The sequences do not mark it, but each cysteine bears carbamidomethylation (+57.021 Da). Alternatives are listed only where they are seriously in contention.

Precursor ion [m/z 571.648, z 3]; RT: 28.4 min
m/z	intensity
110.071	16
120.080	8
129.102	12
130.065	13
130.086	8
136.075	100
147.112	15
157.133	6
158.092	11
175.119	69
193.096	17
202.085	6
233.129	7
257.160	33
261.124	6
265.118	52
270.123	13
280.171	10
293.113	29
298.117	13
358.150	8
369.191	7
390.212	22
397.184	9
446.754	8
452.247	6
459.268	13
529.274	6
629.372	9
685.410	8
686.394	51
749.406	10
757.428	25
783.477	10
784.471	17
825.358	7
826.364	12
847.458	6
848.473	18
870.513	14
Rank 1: GYHKPIM[Oxidation]LAGGIGNIR
Match probability: 90%
Chemical formula: C76H125N23O20S; Calculated monoisotopic mass: 1711.9192 Da; Explained intensity: 49%; Neutral mass: 1711.922 Da; Order taken from the database: G1-H3, K4-M7, G11-I12, G13-I15
Marked peaks:
110.071	16	H immonium
120.080	8	none
129.102	12	none
130.065	13	none
130.086	8	none
136.075	100	Y immonium
147.112	15	none
157.133	6	none
158.092	11	y1-NH3
175.119	69	y1
193.096	17	a2
202.085	6	none
233.129	7	IM[Oxidation]-CO internal
257.160	33	none
261.124	6	IM[Oxidation] internal
265.118	52	none
270.123	13	none
280.171	10	none
293.113	29	none
298.117	13	none
358.150	8	b3
369.191	7	none
390.212	22	none
397.184	9	none
446.754	8	none
452.247	6	none
459.268	13	y4
529.274	6	none
629.372	9	y6
685.410	8	none
686.394	51	y7
749.406	10	none
757.428	25	y8
783.477	10	none
784.471	17	none
825.358	7	none
826.364	12	none
847.458	6	none
848.473	18	none
870.513	14	y9

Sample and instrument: Digest: trypsin. How were the spectra acquired? On Q Exactive, using HCD.